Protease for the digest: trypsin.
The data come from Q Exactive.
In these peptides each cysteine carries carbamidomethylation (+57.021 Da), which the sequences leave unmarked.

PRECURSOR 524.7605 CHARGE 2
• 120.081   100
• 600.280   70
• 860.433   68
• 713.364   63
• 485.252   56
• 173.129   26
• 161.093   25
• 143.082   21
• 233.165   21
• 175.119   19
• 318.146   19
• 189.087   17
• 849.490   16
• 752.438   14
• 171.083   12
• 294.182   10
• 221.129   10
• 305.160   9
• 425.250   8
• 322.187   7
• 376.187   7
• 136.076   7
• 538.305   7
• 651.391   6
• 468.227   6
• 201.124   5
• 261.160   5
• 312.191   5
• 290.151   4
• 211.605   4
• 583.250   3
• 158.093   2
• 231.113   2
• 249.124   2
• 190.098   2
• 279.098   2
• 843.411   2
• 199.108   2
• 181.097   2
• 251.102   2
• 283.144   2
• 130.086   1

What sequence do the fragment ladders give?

Precursor: m/z 524.7605; charge: 2+; neutral mass: 1047.506 Da.

Take water plus a proton (19.018) as the start and read the y series from the C-terminus:
y1 175.119: +156.101 = R
y2 322.187: +147.068 = F
y3 485.252: +163.065 = Y
y4 600.280: +115.028 = D
y5 713.364: +113.084 = L/I
y6 860.433: +147.069 = F
Subtracting the last y ion from MH+: 188.08 = possibly G + M, or S + T (order not shown)

So far the sequence reads {188.08}FLDYFR, with masses in place of the unread parts. Each L may be isoleucine.

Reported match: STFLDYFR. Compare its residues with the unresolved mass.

188.08 = ST (calculated 188.080)
Peptide mass: 1047.503 Da (calculated).

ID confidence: secure, 99%
Fragment assignments:
F immonium: 120.081
Y immonium: 136.076
y1-NH3: 158.093
a2: 161.093
y1: 175.119
b2: 189.087
int TF-CO: 221.129
int TF-H2O: 231.113
int FL-CO: 233.165
int TF: 249.124
int DY-CO: 251.102
int FL: 261.160
int DY: 279.098
y2-NH3: 305.160
b3-H2O: 318.146
y2: 322.187
int FLD: 376.187
y3-NH3: 468.227
y3: 485.252
y4-NH3: 583.250
y4: 600.280
y5: 713.364
y6-NH3: 843.411
y6: 860.433
Further peaks fit a co-eluting peptide: SIPTLLMFK, charge 2, m/z 525.31; its peaks: b2 201.124, y2 294.182, y4 538.305, y5 651.391, y6 752.438, y7 849.490